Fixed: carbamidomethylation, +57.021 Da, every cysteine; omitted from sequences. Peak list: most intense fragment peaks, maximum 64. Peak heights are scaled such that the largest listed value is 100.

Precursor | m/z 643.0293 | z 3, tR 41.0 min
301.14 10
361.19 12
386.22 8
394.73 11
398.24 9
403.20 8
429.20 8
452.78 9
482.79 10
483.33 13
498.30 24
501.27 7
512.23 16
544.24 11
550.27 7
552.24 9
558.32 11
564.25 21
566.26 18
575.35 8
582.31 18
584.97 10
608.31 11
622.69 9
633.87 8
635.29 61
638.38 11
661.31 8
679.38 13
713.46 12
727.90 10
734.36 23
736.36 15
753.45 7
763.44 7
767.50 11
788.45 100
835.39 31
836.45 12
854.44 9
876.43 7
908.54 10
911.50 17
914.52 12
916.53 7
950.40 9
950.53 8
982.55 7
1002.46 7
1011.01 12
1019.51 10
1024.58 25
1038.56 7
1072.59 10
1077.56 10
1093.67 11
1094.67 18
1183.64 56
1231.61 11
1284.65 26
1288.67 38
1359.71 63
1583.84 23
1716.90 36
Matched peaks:
y13	1359.71
y6	635.29
y7	734.36
y15-H2O	1583.84
y5	564.25
y17++	914.52
y12	1231.61
b12-NH3++	638.38
y10	1019.51
y14-H2O++	727.90
b8	908.54
y4-H2O	386.22
y10-H2O++	501.27
Possible peptides:
#1 VLIELKPDIATVACGTAR, 90%
PTMs: only the fixed ones
Share of listed intensity explained: 25%
Backbone bonds with an ion: 7 of 17
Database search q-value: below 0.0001
Measured neutral mass: 1926.066 Da
Residues the ladder does not order: L2-L5, P7-D8, I9-T11, C14-R18

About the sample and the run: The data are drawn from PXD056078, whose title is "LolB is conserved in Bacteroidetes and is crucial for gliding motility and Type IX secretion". The sample was prepared from Flavobacterium johnsoniae. Digestion protease: trypsin. The data come from timsTOF Pro.